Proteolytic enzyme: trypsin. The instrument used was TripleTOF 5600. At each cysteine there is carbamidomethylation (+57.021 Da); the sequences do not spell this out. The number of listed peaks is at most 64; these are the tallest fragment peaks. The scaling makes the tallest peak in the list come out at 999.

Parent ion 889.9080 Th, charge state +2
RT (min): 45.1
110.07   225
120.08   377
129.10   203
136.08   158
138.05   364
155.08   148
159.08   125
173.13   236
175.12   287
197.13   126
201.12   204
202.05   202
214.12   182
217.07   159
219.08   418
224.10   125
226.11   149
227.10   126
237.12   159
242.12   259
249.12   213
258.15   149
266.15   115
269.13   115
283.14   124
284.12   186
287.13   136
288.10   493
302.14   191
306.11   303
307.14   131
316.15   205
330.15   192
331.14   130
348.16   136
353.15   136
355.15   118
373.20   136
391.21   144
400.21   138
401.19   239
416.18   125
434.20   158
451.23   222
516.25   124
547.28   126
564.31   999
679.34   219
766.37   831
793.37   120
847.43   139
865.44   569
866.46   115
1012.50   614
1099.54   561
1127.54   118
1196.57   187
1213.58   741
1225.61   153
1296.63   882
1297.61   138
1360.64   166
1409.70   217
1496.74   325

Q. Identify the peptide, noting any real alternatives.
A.
1. AM(ox)SIM(ox)NSFVSDIFER (high, 99%)

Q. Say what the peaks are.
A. y4 (564.31); y6 (766.37); y10 (1213.58); y8 (1012.50); y7 (865.44); y9 (1099.54); b3-H2O (288.10); b2 (219.08); imm F (120.08); y13-CH4SO (1496.74); b3 (306.11); y1 (175.12); b4-H2O (401.19); int SI-CO (173.13); y3 (451.23); y5 (679.34); y12-CH4SO (1409.70); int SI (201.12); y10-NH3 (1196.57); y3-NH3 (434.20); b2-CH4SO (155.08); y7-H2O (847.43); y2-NH3 (287.13); y4-NH3 (547.28)

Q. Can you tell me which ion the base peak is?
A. That peak, m/z 564.31, is y4: the last 4 residues (IFER), charge 1+.

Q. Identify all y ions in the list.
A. y1, y3, y4, y5, y6, y7, y8, y9 and y10.

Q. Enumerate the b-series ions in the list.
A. b2 and b3.

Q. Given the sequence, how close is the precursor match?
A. Error in ppm: 0.0 (calculated m/z 889.9080).